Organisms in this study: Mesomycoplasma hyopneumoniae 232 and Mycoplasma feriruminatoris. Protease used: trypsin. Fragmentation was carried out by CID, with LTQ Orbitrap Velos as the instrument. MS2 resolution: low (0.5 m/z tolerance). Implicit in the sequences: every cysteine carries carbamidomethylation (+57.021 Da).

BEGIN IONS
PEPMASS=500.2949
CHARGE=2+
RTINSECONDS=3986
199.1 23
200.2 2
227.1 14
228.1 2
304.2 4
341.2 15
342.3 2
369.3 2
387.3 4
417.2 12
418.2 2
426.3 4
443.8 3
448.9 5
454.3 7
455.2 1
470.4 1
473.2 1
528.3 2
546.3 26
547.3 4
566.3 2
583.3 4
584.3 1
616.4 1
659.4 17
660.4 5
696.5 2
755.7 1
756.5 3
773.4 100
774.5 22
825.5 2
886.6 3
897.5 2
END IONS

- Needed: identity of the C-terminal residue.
  Arginine, R.

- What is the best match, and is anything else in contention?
  LINLEIER
ID confidence: very high
Competing matches: none

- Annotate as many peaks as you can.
  - y6, 773.4
- y4, 546.3
- a2, 199.1
- y6 13C, 774.5
- y5, 659.4
- b3, 341.2
- b2, 227.1
- y3, 417.2
- b4, 454.3
- y5 13C, 660.4
- a4, 426.3
- y4 13C, 547.3
- y2, 304.2
- b5, 583.3
- y6^2, 387.3
- y6-NH3, 756.5
- y7^2, 443.8
- y7, 886.6
- y4-H2O, 528.3
- b5-NH3, 566.3
- b6, 696.5
- y3 13C, 418.2
- b7, 825.5
- b4 13C, 455.2
- b5 13C, 584.3

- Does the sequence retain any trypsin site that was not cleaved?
  Missed sites: 0.

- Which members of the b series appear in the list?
  b2, b3, b4, b5, b6 and b7.

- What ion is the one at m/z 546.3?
  The peak at m/z 546.3 belongs to y4, i.e. the last 4 residues (EIER), charge 1+.

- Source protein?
  Trigger factor (tig, Q601G9, Mesomycoplasma hyopneumoniae), residues 309 to 316.